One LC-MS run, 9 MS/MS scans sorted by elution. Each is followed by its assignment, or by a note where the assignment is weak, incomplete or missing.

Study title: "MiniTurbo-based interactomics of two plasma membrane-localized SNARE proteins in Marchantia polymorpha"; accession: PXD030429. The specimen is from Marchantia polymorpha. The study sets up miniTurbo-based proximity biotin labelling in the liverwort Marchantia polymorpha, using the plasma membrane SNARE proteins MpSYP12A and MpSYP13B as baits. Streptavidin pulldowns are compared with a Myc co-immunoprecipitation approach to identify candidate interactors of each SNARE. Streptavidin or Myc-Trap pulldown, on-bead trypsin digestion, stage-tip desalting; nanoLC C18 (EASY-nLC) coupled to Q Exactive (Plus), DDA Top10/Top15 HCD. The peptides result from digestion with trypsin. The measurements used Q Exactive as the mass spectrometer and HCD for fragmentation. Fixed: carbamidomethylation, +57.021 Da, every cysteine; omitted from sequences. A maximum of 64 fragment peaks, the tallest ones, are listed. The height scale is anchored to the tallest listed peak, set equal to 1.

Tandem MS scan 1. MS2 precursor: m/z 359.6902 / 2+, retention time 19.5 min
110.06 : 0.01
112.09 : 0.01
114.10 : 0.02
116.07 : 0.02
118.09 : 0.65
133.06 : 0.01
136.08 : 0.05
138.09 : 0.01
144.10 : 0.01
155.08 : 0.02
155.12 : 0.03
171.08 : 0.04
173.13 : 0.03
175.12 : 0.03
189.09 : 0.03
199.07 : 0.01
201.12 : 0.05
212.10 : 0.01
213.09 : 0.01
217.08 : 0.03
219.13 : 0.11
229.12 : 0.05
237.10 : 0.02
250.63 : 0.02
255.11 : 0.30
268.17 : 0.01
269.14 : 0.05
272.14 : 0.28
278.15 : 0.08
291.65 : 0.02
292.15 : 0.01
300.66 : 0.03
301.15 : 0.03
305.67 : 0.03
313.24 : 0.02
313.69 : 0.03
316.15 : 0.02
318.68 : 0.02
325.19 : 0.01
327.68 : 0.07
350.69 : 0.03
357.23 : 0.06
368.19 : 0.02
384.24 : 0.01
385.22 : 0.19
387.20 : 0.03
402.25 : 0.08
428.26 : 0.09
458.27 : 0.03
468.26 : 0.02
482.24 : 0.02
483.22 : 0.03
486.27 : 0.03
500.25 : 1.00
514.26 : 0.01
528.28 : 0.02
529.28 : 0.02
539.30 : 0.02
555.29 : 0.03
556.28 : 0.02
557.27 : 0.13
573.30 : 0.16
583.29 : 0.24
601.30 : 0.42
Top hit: no peptide assigned
Observed mass: 717.366 Da

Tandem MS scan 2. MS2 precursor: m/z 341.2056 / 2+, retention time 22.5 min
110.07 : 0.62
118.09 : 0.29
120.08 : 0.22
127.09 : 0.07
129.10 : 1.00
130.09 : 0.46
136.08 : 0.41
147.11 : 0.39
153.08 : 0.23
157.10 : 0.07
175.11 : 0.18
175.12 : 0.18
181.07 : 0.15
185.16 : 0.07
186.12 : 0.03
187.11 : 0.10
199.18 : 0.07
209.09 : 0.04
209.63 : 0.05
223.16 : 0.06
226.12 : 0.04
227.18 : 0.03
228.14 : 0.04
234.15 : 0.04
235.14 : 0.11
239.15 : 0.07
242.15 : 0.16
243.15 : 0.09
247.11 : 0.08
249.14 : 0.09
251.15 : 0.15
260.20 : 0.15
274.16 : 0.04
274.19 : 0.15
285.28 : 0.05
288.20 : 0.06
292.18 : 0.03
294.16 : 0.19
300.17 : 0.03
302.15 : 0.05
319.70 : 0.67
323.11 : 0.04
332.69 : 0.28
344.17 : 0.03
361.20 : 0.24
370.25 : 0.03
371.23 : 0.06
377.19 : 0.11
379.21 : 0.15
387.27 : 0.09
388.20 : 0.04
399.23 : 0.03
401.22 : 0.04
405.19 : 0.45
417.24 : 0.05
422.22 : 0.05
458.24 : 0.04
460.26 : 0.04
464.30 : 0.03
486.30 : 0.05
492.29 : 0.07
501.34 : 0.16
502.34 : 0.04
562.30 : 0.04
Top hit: none found
Observed mass: 680.397 Da

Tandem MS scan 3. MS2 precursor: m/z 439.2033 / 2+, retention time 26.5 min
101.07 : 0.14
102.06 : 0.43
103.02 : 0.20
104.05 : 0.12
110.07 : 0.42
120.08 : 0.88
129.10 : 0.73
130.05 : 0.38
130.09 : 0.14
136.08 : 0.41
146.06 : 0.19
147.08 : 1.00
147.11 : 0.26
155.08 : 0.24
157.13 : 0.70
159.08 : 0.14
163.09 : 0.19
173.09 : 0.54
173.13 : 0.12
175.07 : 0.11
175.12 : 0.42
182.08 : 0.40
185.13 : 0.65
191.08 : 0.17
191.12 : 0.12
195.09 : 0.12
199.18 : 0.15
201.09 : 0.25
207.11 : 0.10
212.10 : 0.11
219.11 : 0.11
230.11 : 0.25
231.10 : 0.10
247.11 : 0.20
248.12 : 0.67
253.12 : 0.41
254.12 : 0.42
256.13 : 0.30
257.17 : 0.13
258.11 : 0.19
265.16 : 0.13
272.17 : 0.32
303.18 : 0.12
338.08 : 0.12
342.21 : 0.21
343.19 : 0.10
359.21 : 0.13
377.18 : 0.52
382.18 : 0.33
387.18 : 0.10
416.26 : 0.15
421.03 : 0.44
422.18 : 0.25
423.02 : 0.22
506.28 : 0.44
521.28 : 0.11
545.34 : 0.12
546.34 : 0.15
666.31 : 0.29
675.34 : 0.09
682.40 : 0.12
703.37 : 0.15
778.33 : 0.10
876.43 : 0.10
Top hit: NPCFSPR 0.90
Calculated mass: 876.3912 Da
Error: +0.9 ppm
Intensity explained: 17%
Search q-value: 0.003
Observed mass: 876.392 Da
Ions assigned:
101.07 : 0.14 unknown
102.06 : 0.43 unknown
103.02 : 0.20 unknown
104.05 : 0.12 unknown
110.07 : 0.42 unknown
120.08 : 0.88 F immonium
129.10 : 0.73 unknown
130.05 : 0.38 unknown
130.09 : 0.14 unknown
136.08 : 0.41 unknown
146.06 : 0.19 unknown
147.08 : 1.00 unknown
147.11 : 0.26 unknown
155.08 : 0.24 unknown
157.13 : 0.70 unknown
159.08 : 0.14 unknown
163.09 : 0.19 unknown
173.09 : 0.54 unknown
173.13 : 0.12 unknown
175.07 : 0.11 unknown
175.12 : 0.42 y1
182.08 : 0.40 unknown
185.13 : 0.65 unknown
191.08 : 0.17 unknown
191.12 : 0.12 unknown
195.09 : 0.12 unknown
199.18 : 0.15 unknown
201.09 : 0.25 unknown
207.11 : 0.10 unknown
212.10 : 0.11 b2
219.11 : 0.11 unknown
230.11 : 0.25 unknown
231.10 : 0.10 unknown
247.11 : 0.20 unknown
248.12 : 0.67 unknown
253.12 : 0.41 unknown
254.12 : 0.42 unknown
256.13 : 0.30 unknown
257.17 : 0.13 unknown
258.11 : 0.19 unknown
265.16 : 0.13 unknown
272.17 : 0.32 y2
303.18 : 0.12 unknown
338.08 : 0.12 unknown
342.21 : 0.21 unknown
343.19 : 0.10 unknown
359.21 : 0.13 y3
377.18 : 0.52 unknown
382.18 : 0.33 y6^2+
387.18 : 0.10 unknown
416.26 : 0.15 unknown
421.03 : 0.44 unknown
422.18 : 0.25 unknown
423.02 : 0.22 unknown
506.28 : 0.44 y4
521.28 : 0.11 unknown
545.34 : 0.12 unknown
546.34 : 0.15 unknown
666.31 : 0.29 y5
675.34 : 0.09 unknown
682.40 : 0.12 unknown
703.37 : 0.15 unknown
778.33 : 0.10 unknown
876.43 : 0.10 unknown

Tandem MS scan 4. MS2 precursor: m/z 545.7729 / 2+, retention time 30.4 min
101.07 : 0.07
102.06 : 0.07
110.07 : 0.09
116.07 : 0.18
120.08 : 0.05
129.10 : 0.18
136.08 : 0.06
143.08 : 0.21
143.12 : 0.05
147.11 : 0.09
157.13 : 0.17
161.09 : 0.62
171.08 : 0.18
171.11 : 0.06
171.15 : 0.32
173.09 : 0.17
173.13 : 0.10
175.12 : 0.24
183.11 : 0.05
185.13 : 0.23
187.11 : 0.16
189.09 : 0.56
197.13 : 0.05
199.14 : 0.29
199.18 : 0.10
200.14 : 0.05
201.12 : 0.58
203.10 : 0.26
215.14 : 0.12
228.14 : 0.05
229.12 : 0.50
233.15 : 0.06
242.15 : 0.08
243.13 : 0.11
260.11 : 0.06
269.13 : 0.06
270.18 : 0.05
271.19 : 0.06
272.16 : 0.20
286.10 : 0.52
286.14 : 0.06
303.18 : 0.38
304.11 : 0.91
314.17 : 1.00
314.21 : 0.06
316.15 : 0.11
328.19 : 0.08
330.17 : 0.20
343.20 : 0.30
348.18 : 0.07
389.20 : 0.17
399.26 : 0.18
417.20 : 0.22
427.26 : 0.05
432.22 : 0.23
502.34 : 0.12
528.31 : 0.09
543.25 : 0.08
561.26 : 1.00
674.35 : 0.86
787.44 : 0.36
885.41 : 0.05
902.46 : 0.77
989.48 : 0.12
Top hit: TSDQELIER 0.40
Observed mass: 1089.531 Da
Ions assigned:
101.07 : 0.07 Q immonium
102.06 : 0.07 E immonium
110.07 : 0.09 unknown
116.07 : 0.18 unknown
120.08 : 0.05 unknown
129.10 : 0.18 unknown
136.08 : 0.06 unknown
143.08 : 0.21 unknown
143.12 : 0.05 unknown
147.11 : 0.09 unknown
157.13 : 0.17 unknown
161.09 : 0.62 a2
171.08 : 0.18 b2-H2O
171.11 : 0.06 unknown
171.15 : 0.32 unknown
173.09 : 0.17 unknown
173.13 : 0.10 unknown
175.12 : 0.24 y1
183.11 : 0.05 unknown
185.13 : 0.23 unknown
187.11 : 0.16 unknown
189.09 : 0.56 b2
197.13 : 0.05 unknown
199.14 : 0.29 unknown
199.18 : 0.10 unknown
200.14 : 0.05 unknown
201.12 : 0.58 unknown
203.10 : 0.26 unknown
215.14 : 0.12 unknown
228.14 : 0.05 unknown
229.12 : 0.50 unknown
233.15 : 0.06 unknown
242.15 : 0.08 unknown
243.13 : 0.11 unknown
260.11 : 0.06 unknown
269.13 : 0.06 unknown
270.18 : 0.05 unknown
271.19 : 0.06 unknown
272.16 : 0.20 unknown
286.10 : 0.52 b3-H2O
286.14 : 0.06 unknown
303.18 : 0.38 unknown
304.11 : 0.91 b3
314.17 : 1.00 unknown
314.21 : 0.06 unknown
316.15 : 0.11 unknown
328.19 : 0.08 unknown
330.17 : 0.20 unknown
343.20 : 0.30 unknown
348.18 : 0.07 unknown
389.20 : 0.17 unknown
399.26 : 0.18 unknown
417.20 : 0.22 unknown
427.26 : 0.05 unknown
432.22 : 0.23 unknown
502.34 : 0.12 unknown
528.31 : 0.09 unknown
543.25 : 0.08 unknown
561.26 : 1.00 unknown
674.35 : 0.86 unknown
787.44 : 0.36 y6
885.41 : 0.05 unknown
902.46 : 0.77 y7
989.48 : 0.12 y8

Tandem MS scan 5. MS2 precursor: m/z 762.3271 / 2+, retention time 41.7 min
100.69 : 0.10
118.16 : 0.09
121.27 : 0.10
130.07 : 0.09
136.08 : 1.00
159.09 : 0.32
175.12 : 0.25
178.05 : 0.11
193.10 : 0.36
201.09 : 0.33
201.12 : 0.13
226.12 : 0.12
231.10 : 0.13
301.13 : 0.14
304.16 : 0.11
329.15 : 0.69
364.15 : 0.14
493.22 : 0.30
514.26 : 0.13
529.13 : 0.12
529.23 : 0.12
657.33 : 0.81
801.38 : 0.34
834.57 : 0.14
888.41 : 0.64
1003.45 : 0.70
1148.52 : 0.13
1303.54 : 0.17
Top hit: GYGGWDSGSPQQER 0.98
Calculated mass: 1522.6437 Da
Error: -2.6 ppm
Intensity explained: 64%
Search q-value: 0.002
Observed mass: 1522.640 Da
Ions assigned:
100.69 : 0.10 unknown
118.16 : 0.09 unknown
121.27 : 0.10 unknown
130.07 : 0.09 unknown
136.08 : 1.00 Y immonium
159.09 : 0.32 W immonium
175.12 : 0.25 y1
178.05 : 0.11 unknown
193.10 : 0.36 a2
201.09 : 0.33 unknown
201.12 : 0.13 unknown
226.12 : 0.12 unknown
231.10 : 0.13 unknown
301.13 : 0.14 unknown
304.16 : 0.11 y2
329.15 : 0.69 unknown
364.15 : 0.14 unknown
493.22 : 0.30 y9-H2O^2+
514.26 : 0.13 unknown
529.13 : 0.12 unknown
529.23 : 0.12 unknown
657.33 : 0.81 y5
801.38 : 0.34 y7
834.57 : 0.14 unknown
888.41 : 0.64 y8
1003.45 : 0.70 y9
1148.52 : 0.13 unknown
1303.54 : 0.17 y12

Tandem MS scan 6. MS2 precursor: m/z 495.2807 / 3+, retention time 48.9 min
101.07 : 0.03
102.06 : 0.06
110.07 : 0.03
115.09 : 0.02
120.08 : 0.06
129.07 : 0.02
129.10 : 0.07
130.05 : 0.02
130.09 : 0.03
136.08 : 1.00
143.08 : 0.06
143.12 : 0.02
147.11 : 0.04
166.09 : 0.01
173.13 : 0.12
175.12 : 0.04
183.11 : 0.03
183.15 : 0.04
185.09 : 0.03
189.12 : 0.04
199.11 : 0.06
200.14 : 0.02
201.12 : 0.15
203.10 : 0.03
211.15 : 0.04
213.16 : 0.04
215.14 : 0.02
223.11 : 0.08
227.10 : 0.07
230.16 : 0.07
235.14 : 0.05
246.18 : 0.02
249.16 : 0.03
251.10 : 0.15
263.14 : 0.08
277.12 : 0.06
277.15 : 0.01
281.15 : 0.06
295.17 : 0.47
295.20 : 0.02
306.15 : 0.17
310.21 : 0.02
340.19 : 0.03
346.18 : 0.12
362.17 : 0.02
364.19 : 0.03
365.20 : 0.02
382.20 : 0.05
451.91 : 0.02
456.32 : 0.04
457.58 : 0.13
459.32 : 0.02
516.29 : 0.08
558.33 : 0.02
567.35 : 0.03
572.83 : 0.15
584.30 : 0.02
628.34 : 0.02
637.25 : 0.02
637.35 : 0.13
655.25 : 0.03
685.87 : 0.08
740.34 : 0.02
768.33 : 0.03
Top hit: LPELGLSEADKRR 0.85
Calculated mass: 1482.8154 Da
Error: +3.3 ppm
Intensity explained: 19%
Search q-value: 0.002
Taxon: Marchantia polymorpha
Observed mass: 1482.820 Da
Ions assigned:
101.07 : 0.03 unknown
102.06 : 0.06 E immonium
110.07 : 0.03 unknown
115.09 : 0.02 unknown
120.08 : 0.06 unknown
129.07 : 0.02 unknown
129.10 : 0.07 unknown
130.05 : 0.02 unknown
130.09 : 0.03 unknown
136.08 : 1.00 unknown
143.08 : 0.06 unknown
143.12 : 0.02 unknown
147.11 : 0.04 unknown
166.09 : 0.01 unknown
173.13 : 0.12 unknown
175.12 : 0.04 y1
183.11 : 0.03 unknown
183.15 : 0.04 a2
185.09 : 0.03 unknown
189.12 : 0.04 unknown
199.11 : 0.06 unknown
200.14 : 0.02 unknown
201.12 : 0.15 unknown
203.10 : 0.03 unknown
211.15 : 0.04 b2
213.16 : 0.04 unknown
215.14 : 0.02 unknown
223.11 : 0.08 unknown
227.10 : 0.07 unknown
230.16 : 0.07 y3^2+
235.14 : 0.05 unknown
246.18 : 0.02 unknown
249.16 : 0.03 unknown
251.10 : 0.15 unknown
263.14 : 0.08 unknown
277.12 : 0.06 unknown
277.15 : 0.01 unknown
281.15 : 0.06 unknown
295.17 : 0.47 unknown
295.20 : 0.02 unknown
306.15 : 0.17 unknown
310.21 : 0.02 unknown
340.19 : 0.03 b3
346.18 : 0.12 unknown
362.17 : 0.02 unknown
364.19 : 0.03 unknown
365.20 : 0.02 unknown
382.20 : 0.05 unknown
451.91 : 0.02 unknown
456.32 : 0.04 unknown
457.58 : 0.13 y12^3+
459.32 : 0.02 y3
516.29 : 0.08 y9^2+
558.33 : 0.02 unknown
567.35 : 0.03 unknown
572.83 : 0.15 y10^2+
584.30 : 0.02 unknown
628.34 : 0.02 unknown
637.25 : 0.02 unknown
637.35 : 0.13 y11^2+
655.25 : 0.03 unknown
685.87 : 0.08 y12^2+
740.34 : 0.02 unknown
768.33 : 0.03 unknown

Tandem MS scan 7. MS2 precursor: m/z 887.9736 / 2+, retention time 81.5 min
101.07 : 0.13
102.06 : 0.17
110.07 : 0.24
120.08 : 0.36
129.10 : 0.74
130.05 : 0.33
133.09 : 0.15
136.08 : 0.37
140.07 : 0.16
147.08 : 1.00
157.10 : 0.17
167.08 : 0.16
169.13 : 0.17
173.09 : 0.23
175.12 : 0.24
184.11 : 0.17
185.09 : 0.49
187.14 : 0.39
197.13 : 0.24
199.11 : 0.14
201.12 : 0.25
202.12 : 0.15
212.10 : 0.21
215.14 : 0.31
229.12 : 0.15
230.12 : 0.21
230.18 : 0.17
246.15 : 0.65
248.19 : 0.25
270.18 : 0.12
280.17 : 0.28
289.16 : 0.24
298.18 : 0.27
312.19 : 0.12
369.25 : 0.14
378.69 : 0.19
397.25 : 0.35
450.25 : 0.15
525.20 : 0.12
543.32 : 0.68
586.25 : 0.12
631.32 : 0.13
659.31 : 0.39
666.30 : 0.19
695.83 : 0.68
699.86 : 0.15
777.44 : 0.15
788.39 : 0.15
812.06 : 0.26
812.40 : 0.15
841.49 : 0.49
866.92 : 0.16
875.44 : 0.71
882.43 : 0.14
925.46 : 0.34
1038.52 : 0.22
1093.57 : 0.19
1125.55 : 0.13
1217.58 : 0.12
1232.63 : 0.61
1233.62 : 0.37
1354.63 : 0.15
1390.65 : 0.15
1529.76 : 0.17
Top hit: no confident match
Observed mass: 1773.933 Da

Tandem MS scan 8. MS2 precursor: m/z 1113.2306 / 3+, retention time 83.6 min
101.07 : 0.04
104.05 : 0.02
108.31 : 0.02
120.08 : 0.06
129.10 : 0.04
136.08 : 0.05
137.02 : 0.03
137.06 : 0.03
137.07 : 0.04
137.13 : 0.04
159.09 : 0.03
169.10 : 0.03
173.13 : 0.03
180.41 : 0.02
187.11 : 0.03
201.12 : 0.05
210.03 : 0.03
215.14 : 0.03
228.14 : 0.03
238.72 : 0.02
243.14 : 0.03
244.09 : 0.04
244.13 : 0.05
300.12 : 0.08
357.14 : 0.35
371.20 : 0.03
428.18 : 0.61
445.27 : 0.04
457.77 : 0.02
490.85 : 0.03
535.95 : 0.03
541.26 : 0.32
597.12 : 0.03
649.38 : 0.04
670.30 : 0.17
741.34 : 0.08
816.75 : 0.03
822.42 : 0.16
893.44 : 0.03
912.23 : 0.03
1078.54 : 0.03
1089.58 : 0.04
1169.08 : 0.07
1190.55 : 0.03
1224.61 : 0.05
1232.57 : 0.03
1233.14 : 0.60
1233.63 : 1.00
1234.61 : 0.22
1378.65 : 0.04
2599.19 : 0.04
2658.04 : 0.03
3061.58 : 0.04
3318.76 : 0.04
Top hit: no reliable match
Observed mass: 3336.670 Da

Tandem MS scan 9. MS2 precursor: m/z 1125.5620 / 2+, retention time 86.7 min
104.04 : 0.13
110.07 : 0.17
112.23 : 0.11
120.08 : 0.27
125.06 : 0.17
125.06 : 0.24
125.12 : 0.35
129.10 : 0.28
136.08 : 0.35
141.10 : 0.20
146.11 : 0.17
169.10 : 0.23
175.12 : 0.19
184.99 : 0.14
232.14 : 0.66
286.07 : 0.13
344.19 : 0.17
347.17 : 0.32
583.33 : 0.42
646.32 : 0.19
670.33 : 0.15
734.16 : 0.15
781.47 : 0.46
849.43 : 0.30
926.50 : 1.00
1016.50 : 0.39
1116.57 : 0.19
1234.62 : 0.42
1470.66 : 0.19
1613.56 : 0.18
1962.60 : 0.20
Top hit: LYFEARPLEDGLAEAIDDGR 0.90
Calculated mass: 2249.0964 Da
Error: +5.8 ppm
Intensity explained: 38%
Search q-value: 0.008
Taxon: Marchantia polymorpha
Observed mass: 2249.109 Da
Ions assigned:
104.04 : 0.13 unknown
110.07 : 0.17 unknown
112.23 : 0.11 unknown
120.08 : 0.27 F immonium
125.06 : 0.17 unknown
125.06 : 0.24 unknown
125.12 : 0.35 unknown
129.10 : 0.28 unknown
136.08 : 0.35 Y immonium
141.10 : 0.20 unknown
146.11 : 0.17 unknown
169.10 : 0.23 unknown
175.12 : 0.19 y1
184.99 : 0.14 unknown
232.14 : 0.66 y2
286.07 : 0.13 unknown
344.19 : 0.17 unknown
347.17 : 0.32 y3
583.33 : 0.42 unknown
646.32 : 0.19 y6
670.33 : 0.15 unknown
734.16 : 0.15 unknown
781.47 : 0.46 unknown
849.43 : 0.30 y16^2+
926.50 : 1.00 unknown
1016.50 : 0.39 y10
1116.57 : 0.19 parent-H2O^2+
1234.62 : 0.42 b10
1470.66 : 0.19 unknown
1613.56 : 0.18 unknown
1962.60 : 0.20 unknown